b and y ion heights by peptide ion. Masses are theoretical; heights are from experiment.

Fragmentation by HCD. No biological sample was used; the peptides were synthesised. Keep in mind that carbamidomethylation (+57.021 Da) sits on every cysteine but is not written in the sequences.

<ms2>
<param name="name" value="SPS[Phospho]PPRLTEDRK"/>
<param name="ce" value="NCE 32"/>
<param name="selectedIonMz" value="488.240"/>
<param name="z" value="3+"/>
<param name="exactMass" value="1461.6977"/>
<mz>147.113 152.111 185.092 303.214 352.090 418.241 459.262 507.788 556.315 761.415</mz>
<intensity>3 1 18 7 1 5 3 37 100 2</intensity>
<ann>"y1+" "y2++" "b2+" "y2+" "b3+" "y3+" "y7++" "y8++" "y9++" "y6+"</ann>
</ms2>

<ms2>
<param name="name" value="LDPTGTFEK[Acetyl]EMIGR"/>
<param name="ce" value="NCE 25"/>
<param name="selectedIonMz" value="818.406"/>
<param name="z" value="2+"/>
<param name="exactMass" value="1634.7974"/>
<mz>229.118 232.140 345.224 427.219 476.265 484.240 585.288 605.308 655.824 704.350 761.864 775.413 904.456 1031.504 1051.524 1152.572 1209.593 1310.641 1404.672 1407.694</mz>
<intensity>2 6 2 1 2 1 3 4 1 100 5 4 6 1 8 4 10 4 1 4</intensity>
<ann>"b2+" "y2+" "y3+" "b4+" "y4+" "b5+" "b6+" "y5+" "y11++" "y12++" "y13++" "y6+" "y7+" "b9+" "y8+" "y9+" "y10+" "y11+" "b12+" "y12+"</ann>
</ms2>

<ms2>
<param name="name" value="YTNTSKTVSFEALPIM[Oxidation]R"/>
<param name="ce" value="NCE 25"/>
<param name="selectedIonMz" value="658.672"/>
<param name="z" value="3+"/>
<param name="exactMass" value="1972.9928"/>
<mz>175.119 265.118 266.649 323.191 435.238 532.291 565.280 629.801 640.339 645.375 665.320 695.336 716.412 796.384 845.455 855.448 895.452 905.972 982.484 992.523 1079.555 1129.552 1178.624 1258.595 1279.672 1329.632 1442.716</mz>
<intensity>3 13 15 2 4 100 2 5 2 18 5 3 27 4 14 10 7 2 5 5 7 2 5 2 2 7 2</intensity>
<ann>"y1+" "b2+" "y4++" "y5++" "y3+" "y4+" "b10++" "b11++" "y11++" "y5+" "b12++" "b6+" "y6+" "b7+" "y7+" "y15++" "b8+" "y16++" "b9+" "y8+" "y9+" "b10+" "y10+" "b11+" "y11+" "b12+" "b13+"</ann>
</ms2>

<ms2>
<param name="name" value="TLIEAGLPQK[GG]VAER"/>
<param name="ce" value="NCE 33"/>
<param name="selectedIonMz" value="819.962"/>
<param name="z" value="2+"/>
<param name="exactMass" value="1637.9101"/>
<mz>175.119 215.139 304.162 328.223 375.199 457.266 471.262 474.267 527.804 585.324 656.354 716.405 844.464 941.516 1054.600 1111.622 1182.659 1311.702 1424.786</mz>
<intensity>5 31 2 6 4 3 15 4 2 6 2 3 3 100 10 38 29 26 8</intensity>
<ann>"y1+" "b2+" "y2+" "b3+" "y3+" "b4+" "y7++" "y4+" "y8++" "b6+" "y11++" "y5+" "y6+" "y7+" "y8+" "y9+" "y10+" "y11+" "y12+"</ann>
</ms2>